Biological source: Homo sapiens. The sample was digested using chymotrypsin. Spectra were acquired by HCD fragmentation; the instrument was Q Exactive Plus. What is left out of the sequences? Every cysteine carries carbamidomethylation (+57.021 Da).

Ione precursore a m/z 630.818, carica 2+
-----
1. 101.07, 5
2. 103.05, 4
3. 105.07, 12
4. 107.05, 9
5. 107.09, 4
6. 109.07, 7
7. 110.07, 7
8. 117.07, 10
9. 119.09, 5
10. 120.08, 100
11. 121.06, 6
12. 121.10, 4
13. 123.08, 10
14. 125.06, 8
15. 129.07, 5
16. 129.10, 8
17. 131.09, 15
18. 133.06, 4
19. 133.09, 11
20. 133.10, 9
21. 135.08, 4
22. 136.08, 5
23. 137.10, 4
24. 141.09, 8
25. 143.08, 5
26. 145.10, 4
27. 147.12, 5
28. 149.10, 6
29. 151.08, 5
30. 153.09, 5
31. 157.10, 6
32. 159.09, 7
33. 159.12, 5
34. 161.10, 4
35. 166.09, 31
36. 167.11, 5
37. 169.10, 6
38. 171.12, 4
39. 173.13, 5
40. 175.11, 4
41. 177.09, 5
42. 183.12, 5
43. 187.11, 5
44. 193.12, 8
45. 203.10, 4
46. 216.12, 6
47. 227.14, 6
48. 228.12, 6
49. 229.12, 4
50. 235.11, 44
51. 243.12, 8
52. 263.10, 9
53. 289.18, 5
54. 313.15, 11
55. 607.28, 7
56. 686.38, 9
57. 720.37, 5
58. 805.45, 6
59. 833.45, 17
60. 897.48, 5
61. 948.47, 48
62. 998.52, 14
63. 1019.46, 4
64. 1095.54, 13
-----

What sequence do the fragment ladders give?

A precursor at m/z 630.818 with charge 2+ means a neutral mass of 1259.621 Da.

y series, read from the C-terminus, beginning at water plus a proton (19.018):
y1 166.09: +147.07 = F
y2 313.15: +147.06 = F
y? 897.48: +584.33 = unidentified residues
y? 998.52: +101.04 = T
What remains between the final y ion and the whole peptide (MH+)? 262.11 = a gap that may be D + F (this step gives no order)

b-ion ladder, read starting at the N-terminus, from a single proton (1.007):
b2 263.10: +262.09 = a gap that may be D + F, or M + M (this step gives no order)
b? 607.28: +344.18 = unidentified residues
b? 720.37: +113.09 = L/I
b? 833.45: +113.08 = L/I
b? 948.47: +115.02 = D
b? 1095.54: +147.07 = F
From the final b ion to the whole peptide (MH+ minus water): 147.08 = F

Given the precursor mass, the b ion at 607.28 and the y ion at 897.48 break bonds that are 243.12 apart: a gap that may be D + K, or R + S (this step gives no order)

Result: (262.09 Da)T(243.12 Da)LLDFF, incomplete where a mass is shown. Each L may be isoleucine.

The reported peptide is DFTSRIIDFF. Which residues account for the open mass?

- DF: calculated 262.095, observed 262.09
- SR: calculated 243.133, observed 243.12
Whole peptide: calculated 1259.619 Da, measured 1259.621.

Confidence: almost certain, 99%
Assignments: y1+ = 166.09, y2+ = 313.15, y7+ = 897.48, y8+ = 998.52, b2+ = 263.10, b5+ = 607.28, b6+ = 720.37, b7+ = 833.45, b8+ = 948.47, b9+ = 1095.54, a2+ = 235.11, a7+ = 805.45, int. ID = 229.12, immonium F = 120.08